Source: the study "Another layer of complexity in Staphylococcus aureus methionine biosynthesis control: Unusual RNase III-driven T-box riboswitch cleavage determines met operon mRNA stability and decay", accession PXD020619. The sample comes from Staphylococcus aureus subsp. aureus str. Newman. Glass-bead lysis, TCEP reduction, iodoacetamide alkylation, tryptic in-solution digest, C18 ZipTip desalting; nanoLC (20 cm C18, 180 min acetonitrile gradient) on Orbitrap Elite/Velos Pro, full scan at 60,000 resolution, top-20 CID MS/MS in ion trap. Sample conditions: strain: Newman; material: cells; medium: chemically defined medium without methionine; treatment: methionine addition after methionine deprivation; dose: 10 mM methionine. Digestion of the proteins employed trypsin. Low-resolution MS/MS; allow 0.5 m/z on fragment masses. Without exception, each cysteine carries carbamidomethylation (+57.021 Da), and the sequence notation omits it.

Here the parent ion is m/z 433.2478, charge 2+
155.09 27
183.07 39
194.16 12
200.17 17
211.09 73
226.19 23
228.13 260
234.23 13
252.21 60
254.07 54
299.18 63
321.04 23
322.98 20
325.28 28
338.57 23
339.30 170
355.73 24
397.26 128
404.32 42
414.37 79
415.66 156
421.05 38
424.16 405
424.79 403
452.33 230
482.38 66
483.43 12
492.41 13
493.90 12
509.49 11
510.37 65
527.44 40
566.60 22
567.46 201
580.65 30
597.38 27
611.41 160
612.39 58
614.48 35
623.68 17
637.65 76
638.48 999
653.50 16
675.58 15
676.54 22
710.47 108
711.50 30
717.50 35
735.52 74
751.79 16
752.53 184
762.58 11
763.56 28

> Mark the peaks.
155.09 = y1 | 211.09 = b2-17 | 228.13 = b2 | 252.21 = y2 | 299.18 = b3 | 339.30 = y3 | 397.26 = b4-17 | 414.37 = b4 | 424.16 = p-18^2 | 452.33 = y4 | 510.37 = b5-17 | 527.44 = b5 | 567.46 = y5 | 597.38 = b6-17 | 614.48 = b6 | 638.48 = y6 | 735.52 = y7-17 | 752.53 = y7

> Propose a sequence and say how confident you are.
LNADLSPK[Label:13C(6)15N(2)]
P(correct): 99%

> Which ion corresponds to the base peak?
m/z 638.48 is labelled y6, which refers to the last 6 residues (ADLSPK), charge 1+.

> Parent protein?
Uncharacterized protein (NWMN_1635, A0A0H3KDC8), residues 85 to 92.